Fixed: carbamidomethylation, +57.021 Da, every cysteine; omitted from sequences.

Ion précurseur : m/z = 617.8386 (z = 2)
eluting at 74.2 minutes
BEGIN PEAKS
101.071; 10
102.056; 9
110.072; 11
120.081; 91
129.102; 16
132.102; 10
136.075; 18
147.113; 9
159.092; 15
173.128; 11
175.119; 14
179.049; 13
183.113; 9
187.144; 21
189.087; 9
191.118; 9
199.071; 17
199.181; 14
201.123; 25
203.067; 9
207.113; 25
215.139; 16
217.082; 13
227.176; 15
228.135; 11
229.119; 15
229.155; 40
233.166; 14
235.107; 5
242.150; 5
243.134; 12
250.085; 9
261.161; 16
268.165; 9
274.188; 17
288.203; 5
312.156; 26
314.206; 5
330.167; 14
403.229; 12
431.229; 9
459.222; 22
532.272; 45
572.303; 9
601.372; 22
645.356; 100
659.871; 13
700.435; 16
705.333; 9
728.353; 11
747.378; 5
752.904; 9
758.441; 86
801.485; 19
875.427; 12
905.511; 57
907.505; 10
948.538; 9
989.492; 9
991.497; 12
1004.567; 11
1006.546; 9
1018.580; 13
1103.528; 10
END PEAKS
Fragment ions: a1 at 102.056, imm. F at 120.081, internal SL-28 at 173.128, y1 at 175.119, internal SL-18 at 183.113, a2 at 189.087, b2-18 at 199.071, internal LL-28 at 199.181, internal SL at 201.123, internal LE-28 at 215.139, b2 at 217.082, internal LL at 227.176, internal EV at 229.119, internal LF-28 at 233.166, internal LE at 243.134, internal LF at 261.161, y2 at 274.188, b3-18 at 312.156, b3 at 330.167, y3 at 403.229, b4-18 at 459.222, y4 at 532.272, b5-18 at 572.303, y5 at 645.356, y6 at 758.441, y7 at 905.511
Putative peptide: ESLFLLEEVR, 99%
Mods: none
Backbone bonds with an ion: 8 of 9
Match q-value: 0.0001
Species: Homo sapiens
Neutral mass: 1233.663 Da
Order not shown by the fragments: E1-S2

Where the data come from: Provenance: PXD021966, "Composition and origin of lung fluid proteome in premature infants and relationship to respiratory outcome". In terms of species, the sample is from Homo sapiens. The sample: material: tracheal aspirate; clinical group: intubated premature infant with lung injury. The sample was digested using trypsin. How were the spectra acquired? On Q Exactive, using HCD.